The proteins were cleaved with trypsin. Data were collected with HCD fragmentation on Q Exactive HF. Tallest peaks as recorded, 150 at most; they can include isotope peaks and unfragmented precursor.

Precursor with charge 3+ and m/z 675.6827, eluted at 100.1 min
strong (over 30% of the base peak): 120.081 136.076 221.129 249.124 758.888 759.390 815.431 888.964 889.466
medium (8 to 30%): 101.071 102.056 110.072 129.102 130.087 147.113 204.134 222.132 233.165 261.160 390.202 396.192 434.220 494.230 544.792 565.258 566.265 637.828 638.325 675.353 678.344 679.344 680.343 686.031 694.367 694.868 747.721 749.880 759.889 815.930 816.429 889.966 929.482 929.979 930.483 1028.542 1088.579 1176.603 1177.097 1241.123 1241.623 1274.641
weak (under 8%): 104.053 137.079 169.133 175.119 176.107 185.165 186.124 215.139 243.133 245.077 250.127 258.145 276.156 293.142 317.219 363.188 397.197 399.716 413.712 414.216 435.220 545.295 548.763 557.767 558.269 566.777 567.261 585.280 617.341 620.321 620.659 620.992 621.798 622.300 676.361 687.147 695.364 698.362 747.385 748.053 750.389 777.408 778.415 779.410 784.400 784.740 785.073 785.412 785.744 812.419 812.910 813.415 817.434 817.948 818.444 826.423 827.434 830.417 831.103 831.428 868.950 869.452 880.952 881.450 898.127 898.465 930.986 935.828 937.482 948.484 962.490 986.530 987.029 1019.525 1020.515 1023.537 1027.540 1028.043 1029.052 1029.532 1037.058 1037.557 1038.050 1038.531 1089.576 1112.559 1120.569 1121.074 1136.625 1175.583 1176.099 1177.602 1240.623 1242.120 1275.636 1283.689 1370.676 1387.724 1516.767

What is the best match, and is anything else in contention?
{"TFFIEIGEPRLVEMSEK": "99%"}

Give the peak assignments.
ion	m/z
Imm-E	102.056
Imm-M	104.053
Imm-F	120.081
y1-H2O+	129.102
y1-NH3+	130.087
y1+	147.113
internal IE-CO	215.139
a2+	221.129
a2+ 13C	222.132
internal FI-CO	233.165
internal IE	243.133
b2+	249.124
b2+ 13C	250.127
y2-H2O+	258.145
internal FI	261.160
y2+	276.156
y3+	363.188
internal FIE	390.202
b3+	396.192
b3+ 13C	397.197
y4+	494.230
y9++	544.792
y9++ 13C	545.295
y11++	637.828
y11++ 13C	638.325
y12++	694.367
y12++ 13C	694.868
y12++ 13C2	695.364
y13-H2O++	749.880
y13++	758.888
y13++ 13C	759.390
y13++ 13C2	759.889
y14++	815.431
y14++ 13C	815.930
y14++ 13C2	816.429
y15++	888.964
y15++ 13C	889.466
y15++ 13C2	889.966
y16++	962.490
y9+	1088.579
y9+ 13C	1089.576
y11+	1274.641
y11+ 13C	1275.636
y12+	1387.724
y13+	1516.767

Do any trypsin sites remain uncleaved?
The enzyme failed to cut after R10, giving a count of 1.

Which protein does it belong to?
Sodium/calcium exchanger 1 (Slc8a1, P70414), residues 618 to 634; it is shared, with other genes numbering 1.